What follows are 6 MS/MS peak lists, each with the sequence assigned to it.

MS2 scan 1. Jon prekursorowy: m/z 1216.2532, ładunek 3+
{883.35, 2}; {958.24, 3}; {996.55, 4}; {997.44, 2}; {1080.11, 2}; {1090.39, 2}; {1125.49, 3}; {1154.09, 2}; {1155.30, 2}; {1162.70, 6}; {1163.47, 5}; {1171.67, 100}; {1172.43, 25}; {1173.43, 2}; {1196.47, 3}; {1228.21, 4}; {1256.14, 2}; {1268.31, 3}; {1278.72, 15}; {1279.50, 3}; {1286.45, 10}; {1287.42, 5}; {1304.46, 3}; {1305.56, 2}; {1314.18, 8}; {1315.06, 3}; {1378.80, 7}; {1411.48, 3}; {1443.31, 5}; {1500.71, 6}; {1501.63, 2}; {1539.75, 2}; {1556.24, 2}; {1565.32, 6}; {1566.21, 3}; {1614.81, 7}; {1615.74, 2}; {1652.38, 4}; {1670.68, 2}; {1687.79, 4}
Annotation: 883.35 = y8, 1125.49 = y10, 1196.47 = y11, 1539.75 = y14, 1171.67 = y21++, 1228.21 = y22++, 1278.72 = y23++, 1314.18 = y24++, 1378.80 = y25++, 1443.31 = y26++, 1500.71 = y27++, 1565.32 = y28++, 1614.81 = y29++, 1090.39 = b10, 1304.46 = b12, 1652.38 = b30++, 1687.79 = b31++, 1286.45 = b12-H2O, 1305.56 = b12 13C
Peptide: TSTQVEDEEATIPSQDFIDKNTAELNNLQAAPR as its M+1 isotope
ID confidence: fairly confident, 90%

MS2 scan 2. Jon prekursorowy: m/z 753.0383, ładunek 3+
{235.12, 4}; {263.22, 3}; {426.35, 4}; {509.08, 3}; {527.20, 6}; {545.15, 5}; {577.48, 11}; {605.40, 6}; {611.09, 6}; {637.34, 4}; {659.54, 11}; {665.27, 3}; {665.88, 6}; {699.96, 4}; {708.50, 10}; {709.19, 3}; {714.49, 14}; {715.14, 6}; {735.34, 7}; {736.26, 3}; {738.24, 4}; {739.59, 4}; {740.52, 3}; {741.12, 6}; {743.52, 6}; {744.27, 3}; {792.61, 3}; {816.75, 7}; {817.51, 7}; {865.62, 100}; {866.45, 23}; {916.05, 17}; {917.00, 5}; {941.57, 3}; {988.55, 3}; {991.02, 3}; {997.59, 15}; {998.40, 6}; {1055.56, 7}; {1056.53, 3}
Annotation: 699.96 = y12++, 865.62 = y15++, 916.05 = y16++, 997.59 = y17++, 714.49 = y18+++, 263.22 = b2, 426.35 = b3, 527.20 = b4, 941.57 = b16++, 991.02 = b17++, 1055.56 = b18++, 659.54 = y17-H2O+++, 708.50 = y18-H2O+++, 235.12 = a2, 577.48 = y15+++ or b10-NH3++
Peptide: DFYTPHPNVVNRPQSEVEK as its M+1 isotope
ID confidence: fairly confident, 90%

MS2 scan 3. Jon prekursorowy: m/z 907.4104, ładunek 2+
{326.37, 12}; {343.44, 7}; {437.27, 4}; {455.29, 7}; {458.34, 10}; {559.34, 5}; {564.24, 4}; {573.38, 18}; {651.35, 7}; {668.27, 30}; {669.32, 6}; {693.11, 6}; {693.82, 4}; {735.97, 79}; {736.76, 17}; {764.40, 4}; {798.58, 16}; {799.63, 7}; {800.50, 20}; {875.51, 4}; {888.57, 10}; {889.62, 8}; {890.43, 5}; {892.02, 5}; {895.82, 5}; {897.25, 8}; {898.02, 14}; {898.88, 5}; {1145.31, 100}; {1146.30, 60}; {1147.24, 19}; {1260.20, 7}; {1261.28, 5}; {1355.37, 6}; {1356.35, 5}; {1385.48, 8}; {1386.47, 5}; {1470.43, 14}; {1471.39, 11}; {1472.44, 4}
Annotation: 458.34 = y4, 559.34 = y5, 1145.31 = y10, 573.38 = y10++, 1260.20 = y11, 1470.43 = y13, 735.97 = y13++, 800.50 = y14++, 668.27 = b6, 564.24 = y10-H2O++, 651.35 = b6-NH3, 898.02 = p-H2O++, 669.32 = b6 13C, 1146.30 = y10 13C, 1261.28 = y11 13C, 1471.39 = y13 13C
Peptide: NVEPLDPPENC(mmts)TPGER as its M+1 isotope
ID confidence: fairly confident, 85%

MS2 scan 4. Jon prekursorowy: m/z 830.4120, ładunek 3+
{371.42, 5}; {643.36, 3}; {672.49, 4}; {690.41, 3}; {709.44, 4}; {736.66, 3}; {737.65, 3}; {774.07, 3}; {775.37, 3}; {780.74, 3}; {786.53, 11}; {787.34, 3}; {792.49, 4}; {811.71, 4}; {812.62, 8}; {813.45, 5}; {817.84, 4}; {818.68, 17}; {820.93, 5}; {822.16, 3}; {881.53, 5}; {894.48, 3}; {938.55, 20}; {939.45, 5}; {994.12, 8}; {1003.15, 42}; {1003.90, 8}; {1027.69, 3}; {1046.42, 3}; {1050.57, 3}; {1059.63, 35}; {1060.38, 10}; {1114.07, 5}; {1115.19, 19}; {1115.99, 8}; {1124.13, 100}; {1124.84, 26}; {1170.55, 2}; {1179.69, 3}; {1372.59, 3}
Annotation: 690.41 = y6, 1046.42 = y9, 774.07 = y14++, 881.53 = y16++, 938.55 = y17++, 1003.15 = y18++, 1059.63 = y19++, 1124.13 = y20++, 792.49 = y21+++, 994.12 = y18-H2O++, 1050.57 = y19-H2O++, 1115.19 = y20-H2O++, 786.53 = y7-NH3 or y21-H2O+++
Peptide: IQEIENNTESNAVNEIETNAKK as its M+1 isotope
ID confidence: fairly confident, 90%

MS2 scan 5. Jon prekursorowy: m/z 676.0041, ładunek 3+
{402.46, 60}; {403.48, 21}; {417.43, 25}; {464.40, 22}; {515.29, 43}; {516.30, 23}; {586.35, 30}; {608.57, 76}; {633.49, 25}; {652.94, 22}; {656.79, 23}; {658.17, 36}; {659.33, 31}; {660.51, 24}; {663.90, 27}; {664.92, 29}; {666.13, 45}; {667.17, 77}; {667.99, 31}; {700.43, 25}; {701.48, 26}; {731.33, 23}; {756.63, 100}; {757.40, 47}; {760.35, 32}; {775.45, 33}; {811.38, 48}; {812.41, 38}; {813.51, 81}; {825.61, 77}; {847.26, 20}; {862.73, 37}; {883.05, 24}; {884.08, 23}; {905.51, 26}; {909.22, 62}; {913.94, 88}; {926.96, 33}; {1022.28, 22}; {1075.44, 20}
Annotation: 402.46 = y3, 515.29 = y4, 586.35 = y5, 700.43 = y6, 608.57 = y11++, 666.13 = y12++, 701.48 = y13++, 913.94 = y16++, 811.38 = b7, 663.90 = b12++, 756.63 = b14++, 862.73 = b16++, 656.79 = y12-H2O++, 847.26 = y7 or y15-H2O++, 403.48 = y3 13C
Peptide: TVNYFADPVN(deam)GFNAIVQR
ID confidence: fairly confident, 85%

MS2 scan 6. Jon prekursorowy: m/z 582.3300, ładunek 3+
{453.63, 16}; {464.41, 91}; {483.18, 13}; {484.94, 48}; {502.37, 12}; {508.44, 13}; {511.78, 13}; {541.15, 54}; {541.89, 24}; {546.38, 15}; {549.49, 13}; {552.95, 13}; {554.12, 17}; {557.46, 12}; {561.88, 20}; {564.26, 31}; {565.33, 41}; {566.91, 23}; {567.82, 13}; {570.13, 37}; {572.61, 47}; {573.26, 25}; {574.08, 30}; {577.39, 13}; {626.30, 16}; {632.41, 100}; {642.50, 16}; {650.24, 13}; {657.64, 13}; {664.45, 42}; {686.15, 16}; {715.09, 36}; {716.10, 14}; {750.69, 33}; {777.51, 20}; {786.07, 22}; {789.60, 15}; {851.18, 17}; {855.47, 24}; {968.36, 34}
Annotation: 464.41 = y4, 577.39 = y5, 664.45 = y6, 777.51 = y7, 626.30 = b6, 855.47 = b8, 484.94 = b9++, 541.15 = b10++, 715.09 = b13++, 750.69 = b14++, 786.07 = b15++, 632.41 = b12-H2O++
Peptide: PGPINFTQLLSLFAAR
ID confidence: fairly confident, 90%

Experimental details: Organism(s): Bemisia tabaci. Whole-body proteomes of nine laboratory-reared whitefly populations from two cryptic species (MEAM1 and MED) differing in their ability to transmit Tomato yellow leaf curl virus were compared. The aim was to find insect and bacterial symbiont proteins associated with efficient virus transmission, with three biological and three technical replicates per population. The sample: material: whole adult insects; medium: cotton seedlings. Protein cleavage by trypsin. Instrument: LTQ Orbitrap Velos. Fragment m/z values are accurate only to about 0.5.